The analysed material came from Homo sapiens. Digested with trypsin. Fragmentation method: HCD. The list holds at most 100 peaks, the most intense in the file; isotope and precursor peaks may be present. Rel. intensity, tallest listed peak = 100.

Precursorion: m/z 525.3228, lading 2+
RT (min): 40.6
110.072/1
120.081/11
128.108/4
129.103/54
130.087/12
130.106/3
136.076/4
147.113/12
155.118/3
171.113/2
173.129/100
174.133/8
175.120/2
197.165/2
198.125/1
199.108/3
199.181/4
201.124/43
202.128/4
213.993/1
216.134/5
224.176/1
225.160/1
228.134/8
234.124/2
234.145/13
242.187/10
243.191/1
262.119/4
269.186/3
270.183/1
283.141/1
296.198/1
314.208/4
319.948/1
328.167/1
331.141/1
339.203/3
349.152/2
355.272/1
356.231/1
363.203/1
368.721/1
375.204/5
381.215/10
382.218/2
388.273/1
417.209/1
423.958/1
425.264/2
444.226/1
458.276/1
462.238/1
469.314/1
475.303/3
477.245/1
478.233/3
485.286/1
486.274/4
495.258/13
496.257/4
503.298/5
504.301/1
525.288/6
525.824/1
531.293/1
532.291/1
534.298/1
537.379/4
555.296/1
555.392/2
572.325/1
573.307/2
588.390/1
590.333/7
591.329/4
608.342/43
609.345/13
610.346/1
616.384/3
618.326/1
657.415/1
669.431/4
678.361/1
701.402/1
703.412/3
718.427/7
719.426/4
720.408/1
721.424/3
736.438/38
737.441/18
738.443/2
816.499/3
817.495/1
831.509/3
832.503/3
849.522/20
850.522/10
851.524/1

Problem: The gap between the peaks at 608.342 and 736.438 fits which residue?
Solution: Here the gap is 128.096, a match for lysine (K) with its residue mass of 128.095.

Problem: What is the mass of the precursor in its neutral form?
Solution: Evaluating 2 × (m/z − 1.00728) gives 1048.631 Da.

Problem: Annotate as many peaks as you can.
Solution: 147.11: y_1, 234.15: y_2, 381.22: y_3, 495.26: y_4, 608.34: y_5, 736.44: y_6, 368.72: y_6^2, 849.52: y_7, 425.26: y_7^2, 201.12: b_2, 314.21: b_3, 555.39: b_5, 669.43: b_6, 816.50: b_7, 129.10: y_1-H2O, 130.09: y_1-NH3, 216.13: y_2-H2O, 363.20: y_3-H2O, 477.25: y_4-H2O, 478.23: y_4-NH3, 590.33: y_5-H2O, 718.43: y_6-H2O, 831.51: y_7-H2O, 296.20: b_3-H2O, 537.38: b_5-H2O, 173.13: a_2, 228.13: internal LN, 234.12: internal NF-CO, 242.19: internal IK, 262.12: internal NF, 331.14: internal NFS-H2O, 349.15: internal NFS, 355.27: internal LIK, 356.23: internal KLN, 375.20: internal LNF, 462.24: internal LNFS, 469.31: internal IKLN, 503.30: internal KLNF, 120.08: Imm-F, 130.11: y_1-H2O isotope, 174.13: a_2 isotope, 202.13: b_2 isotope, 243.19: internal IK isotope, 382.22: y_3 isotope, 496.26: y_4 isotope, 504.30: internal KLNF isotope, 609.35: y_5 isotope, 610.35: y_5 2nd isotope, 719.43: y_6-H2O isotope, 737.44: y_6 isotope, 738.44: y_6 2nd isotope, 817.50: b_7 isotope, 850.52: y_7 isotope, 851.52: y_7 2nd isotope

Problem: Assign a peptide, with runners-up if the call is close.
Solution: SLIKLNFSK 99%

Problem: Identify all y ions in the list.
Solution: y1, y2, y3, y4, y5, y6 and y7.